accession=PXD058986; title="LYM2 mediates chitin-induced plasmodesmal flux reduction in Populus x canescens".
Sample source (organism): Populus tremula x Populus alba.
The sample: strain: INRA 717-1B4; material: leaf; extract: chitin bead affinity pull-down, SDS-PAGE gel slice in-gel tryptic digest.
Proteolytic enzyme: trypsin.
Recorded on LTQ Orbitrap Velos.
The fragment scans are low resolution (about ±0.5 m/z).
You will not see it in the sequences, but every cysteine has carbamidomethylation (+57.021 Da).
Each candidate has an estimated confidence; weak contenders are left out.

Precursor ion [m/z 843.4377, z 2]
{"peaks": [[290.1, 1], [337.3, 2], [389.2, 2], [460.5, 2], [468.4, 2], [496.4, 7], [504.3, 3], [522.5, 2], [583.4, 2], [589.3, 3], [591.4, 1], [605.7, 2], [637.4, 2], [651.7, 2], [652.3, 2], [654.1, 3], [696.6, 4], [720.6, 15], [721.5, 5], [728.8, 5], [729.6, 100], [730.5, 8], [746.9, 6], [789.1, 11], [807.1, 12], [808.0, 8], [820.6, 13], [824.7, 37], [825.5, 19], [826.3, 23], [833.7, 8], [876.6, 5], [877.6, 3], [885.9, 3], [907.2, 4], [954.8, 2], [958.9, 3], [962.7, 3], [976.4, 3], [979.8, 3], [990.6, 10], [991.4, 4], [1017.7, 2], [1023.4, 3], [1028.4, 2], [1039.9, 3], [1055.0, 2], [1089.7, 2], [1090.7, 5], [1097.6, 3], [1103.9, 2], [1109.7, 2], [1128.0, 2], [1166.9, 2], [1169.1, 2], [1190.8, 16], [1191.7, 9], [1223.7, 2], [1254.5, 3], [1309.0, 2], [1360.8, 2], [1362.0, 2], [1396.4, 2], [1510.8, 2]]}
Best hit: DLPGITVNGVESTLDR
ID confidence: near certain, 99%
Could also be: none found
PTMs: none
Molecular formula: C71H120N20O27
Calculated monoisotopic mass: 1684.8632 Da
Precursor mass error: -1.4 ppm
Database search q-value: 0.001
From protein: Beta-adaptin-like protein (D5086_0000211630, A0A4U5PL59)
Neutral mass: 1684.861 Da
Residues whose order the peaks leave open: D1-L2, G4-I5, G9-V10, T13-R16
Peak labels: 496.4 is b5, 504.3 is y4, 591.4 is y5, 696.6 is b7, 720.6 is y6, 721.5 is y6 isotope, 729.6 is y14 2+, 876.6 is y8, 877.6 is y8 isotope, 990.6 is y9, 991.4 is y9 isotope, 1089.7 is y10, 1190.8 is y11, 1191.7 is y11 isotope, 1360.8 is y13, 1362.0 is y13 isotope